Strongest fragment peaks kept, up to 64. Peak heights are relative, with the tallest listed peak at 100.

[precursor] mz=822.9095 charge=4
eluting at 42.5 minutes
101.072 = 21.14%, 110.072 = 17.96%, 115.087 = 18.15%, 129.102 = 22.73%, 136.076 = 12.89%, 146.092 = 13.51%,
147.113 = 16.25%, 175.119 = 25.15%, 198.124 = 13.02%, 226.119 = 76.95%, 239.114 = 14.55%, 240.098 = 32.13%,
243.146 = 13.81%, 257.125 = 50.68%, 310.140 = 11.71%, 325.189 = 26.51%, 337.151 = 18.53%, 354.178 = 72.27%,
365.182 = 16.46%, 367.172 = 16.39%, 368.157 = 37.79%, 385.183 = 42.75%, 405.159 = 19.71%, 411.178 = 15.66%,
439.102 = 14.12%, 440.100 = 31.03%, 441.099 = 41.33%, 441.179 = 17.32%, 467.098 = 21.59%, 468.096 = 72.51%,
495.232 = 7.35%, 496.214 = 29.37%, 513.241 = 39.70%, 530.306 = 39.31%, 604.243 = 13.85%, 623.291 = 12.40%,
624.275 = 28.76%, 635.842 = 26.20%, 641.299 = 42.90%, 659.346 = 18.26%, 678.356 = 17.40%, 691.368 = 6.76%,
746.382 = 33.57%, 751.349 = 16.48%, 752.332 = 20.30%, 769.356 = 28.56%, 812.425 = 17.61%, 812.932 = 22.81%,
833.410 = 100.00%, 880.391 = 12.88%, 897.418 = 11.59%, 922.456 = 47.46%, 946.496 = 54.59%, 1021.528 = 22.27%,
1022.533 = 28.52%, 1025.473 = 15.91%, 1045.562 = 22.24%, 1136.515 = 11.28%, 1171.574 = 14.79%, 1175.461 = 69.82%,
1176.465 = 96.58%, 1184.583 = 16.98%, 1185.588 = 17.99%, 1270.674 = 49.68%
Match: QQQQQQQQQQQQQPQQPQVLSSEGGQLR
Estimated confidence: near certain
Lower-ranked matches: none
Mods: none
Chemical formula: C133H218N48O50
Monoisotopic mass: 3287.5991 Da
Error: +3.0 ppm
Share of listed intensity explained: 61%
Species: Homo sapiens
Identified fragments:
833.410	y8
226.119	internal QP
354.178	internal QQP
946.496	y9
257.125	b2
1270.674	y12
641.299	b5
385.183	b3
513.241	b4
530.306	y5
368.157	b3-NH3
746.382	y7
240.098	b2-NH3
496.214	b4-NH3
624.275	b5-NH3
769.356	b6
325.189	internal PQV
635.842	y12 2+
175.119	y1
812.932	y15 2+ M+1
1045.562	y10
101.072	a1
752.332	b6-NH3
659.346	y6
812.425	y15 2+
678.356	internal PQQPQV
751.349	b6-H2O
365.182	y7-NH3 2+
367.172	b3-H2O
1025.473	b8
239.114	b2-H2O
198.124	internal QP-CO
880.391	b7-NH3
623.291	b5-H2O
897.418	b7
1136.515	b9-NH3
495.232	b4-H2O

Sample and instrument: The biological source of the sample is Homo sapiens. Conditions of this sample: material: bladder tissue; method: LC-MS/MS, Q Exactive HF. The protease used was trypsin. The technique used to fragment the peptides was HCD.